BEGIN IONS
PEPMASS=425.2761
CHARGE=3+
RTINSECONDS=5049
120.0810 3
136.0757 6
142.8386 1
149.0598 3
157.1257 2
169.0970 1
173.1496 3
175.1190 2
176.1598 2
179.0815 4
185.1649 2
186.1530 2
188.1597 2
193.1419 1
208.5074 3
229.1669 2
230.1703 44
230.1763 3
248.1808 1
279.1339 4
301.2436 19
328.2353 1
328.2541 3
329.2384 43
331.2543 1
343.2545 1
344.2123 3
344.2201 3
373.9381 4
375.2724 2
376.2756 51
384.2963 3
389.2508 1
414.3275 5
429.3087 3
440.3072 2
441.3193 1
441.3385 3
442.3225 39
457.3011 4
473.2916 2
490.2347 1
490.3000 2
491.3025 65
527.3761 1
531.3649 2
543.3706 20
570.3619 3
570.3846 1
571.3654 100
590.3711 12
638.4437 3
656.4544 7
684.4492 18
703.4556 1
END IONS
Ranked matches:
1) [TMT6plex]-VIELVDK[TMT6plex] (0.99)
Modifications: a TMT 6/10/11-plex tag on the N-terminus and a TMT 6/10/11-plex tag on K7 | Monoisotopic mass: 1272.8059 Da | Precursor mass error: +0.5 ppm | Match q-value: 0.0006 | Protein match: Mitochondrial proton/calcium exchanger protein (LETM1, O95202) | Location: 691-697 | Observed mass: 1272.806 Da | Order not shown by the fragments: none
Fragment annotation: 376.2756 is y1+ | 491.3025 is y2+ | 590.3711 is y3+ | 703.4556 is y4+ | 473.2916 is y6++ | 329.2384 is b1+ | 442.3225 is b2+ | 571.3654 is b3+ | 684.4492 is b4+ | 301.2436 is a1+ | 414.3275 is a2+ | 543.3706 is a3+ | 656.4544 is a4+ | 230.1703 is intact tag

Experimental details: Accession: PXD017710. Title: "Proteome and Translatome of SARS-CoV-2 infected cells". Sampled organism(s): Homo sapiens. Sample conditions: run type: fraction series; material: cells; fraction: 4. Digestion enzyme: trypsin. Spectra from Q Exactive HF, fragmentation method HCD.